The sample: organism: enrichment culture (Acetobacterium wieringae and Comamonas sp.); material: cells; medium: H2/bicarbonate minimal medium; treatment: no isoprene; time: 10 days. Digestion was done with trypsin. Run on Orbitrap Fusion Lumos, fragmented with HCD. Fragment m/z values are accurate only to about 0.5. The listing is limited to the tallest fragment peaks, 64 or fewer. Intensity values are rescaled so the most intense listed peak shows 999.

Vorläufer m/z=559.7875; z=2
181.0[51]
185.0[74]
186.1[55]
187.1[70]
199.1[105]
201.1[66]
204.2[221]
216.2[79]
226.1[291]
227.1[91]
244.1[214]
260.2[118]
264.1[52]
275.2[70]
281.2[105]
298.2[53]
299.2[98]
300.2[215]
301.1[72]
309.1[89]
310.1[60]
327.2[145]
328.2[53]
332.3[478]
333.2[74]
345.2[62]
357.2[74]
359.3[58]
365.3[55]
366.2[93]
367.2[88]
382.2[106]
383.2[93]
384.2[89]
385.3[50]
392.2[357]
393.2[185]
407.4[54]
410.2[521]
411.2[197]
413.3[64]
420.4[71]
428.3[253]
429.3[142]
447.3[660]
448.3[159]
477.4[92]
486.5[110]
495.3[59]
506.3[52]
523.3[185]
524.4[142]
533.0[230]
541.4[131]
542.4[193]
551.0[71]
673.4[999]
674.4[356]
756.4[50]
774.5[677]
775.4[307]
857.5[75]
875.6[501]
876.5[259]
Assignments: 204.2 -> y2 +GK, 275.2 -> y3 +A, 332.3 -> y4 +G, 447.3 -> y5 +D, 673.4 -> y7 +II, 774.5 -> y8 +T, 875.6 -> y9 +T, 495.3 -> y10++ +N, 244.1 -> b2 +EN, 345.2 -> b3 +T, 187.1 -> y2-NH3, 756.4 -> y8-H2O, 857.5 -> y9-H2O, 226.1 -> b2-H2O, 327.2 -> b3-H2O, 428.3 -> b4-H2O, 216.2 -> a2, 542.4 -> y6-H2O or b5-NH3, 551.0 -> parent-H2O++, 448.3 -> y5 13C, 674.4 -> y7 13C, 775.4 -> y8 13C, 876.5 -> y9 13C
Assignment: ENTTIIDGAGK
How sure: 99%
Elemental formula: C46H79N13O19 | Calculated monoisotopic mass: 1117.5615 Da | Precursor error: -1.0 ppm | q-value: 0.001 | Measured neutral mass: 1117.560 Da | Order not shown by the fragments: G10-K11